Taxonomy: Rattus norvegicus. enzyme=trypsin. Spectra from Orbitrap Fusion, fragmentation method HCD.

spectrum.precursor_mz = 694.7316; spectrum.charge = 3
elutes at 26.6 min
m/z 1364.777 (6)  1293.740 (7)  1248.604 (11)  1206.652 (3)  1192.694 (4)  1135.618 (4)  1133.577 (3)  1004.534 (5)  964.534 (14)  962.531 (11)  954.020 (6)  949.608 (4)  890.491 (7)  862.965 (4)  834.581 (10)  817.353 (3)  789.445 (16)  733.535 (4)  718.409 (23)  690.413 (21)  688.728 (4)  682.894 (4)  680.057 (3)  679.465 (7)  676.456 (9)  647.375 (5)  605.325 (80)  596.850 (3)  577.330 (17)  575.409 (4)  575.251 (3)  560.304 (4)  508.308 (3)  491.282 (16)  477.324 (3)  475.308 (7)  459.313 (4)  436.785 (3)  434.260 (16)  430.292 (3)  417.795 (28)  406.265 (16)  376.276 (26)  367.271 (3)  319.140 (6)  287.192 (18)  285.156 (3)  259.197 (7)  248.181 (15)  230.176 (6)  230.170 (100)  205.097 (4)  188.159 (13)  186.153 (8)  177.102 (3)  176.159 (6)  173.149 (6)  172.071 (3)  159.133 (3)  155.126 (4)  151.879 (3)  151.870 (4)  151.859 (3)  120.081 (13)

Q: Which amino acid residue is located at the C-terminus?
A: Lysine, K.

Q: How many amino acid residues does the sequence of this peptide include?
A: Length: 13 residues.

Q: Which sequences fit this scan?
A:
* (tmt)-GFGNIATNEDTK(tmt)K(tmt) (very high, 99%)

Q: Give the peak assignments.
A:
120.081	imm F
172.071	internal GN
177.102	internal FG-28
205.097	internal FG
230.170	intact tag
259.197	a1
285.156	internal GNI
287.192	b1
319.140	internal FGN
367.271	y2^2
376.276	y1
406.265	a2
417.795	y3^2
434.260	b2
459.313	internal TK(tmt)
475.308	y4^2
491.282	b3
577.330	a4
596.850	y6^2
605.325	b4
647.375	y7^2
682.894	y8^2
688.728	p-18^3
690.413	a5
718.409	b5
733.535	y2
789.445	b6
834.581	y3
890.491	b7
949.608	y4
1004.534	b8
1133.577	b9
1192.694	y6
1248.604	b10
1293.740	y7
1364.777	y8

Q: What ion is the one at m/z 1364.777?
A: The ion observed at m/z 1364.777 is y8. It represents the last 8 residues (ATNEDTKK), charge 1+.

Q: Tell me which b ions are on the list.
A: b1, b2, b3, b4, b5, b6, b7, b8, b9 and b10.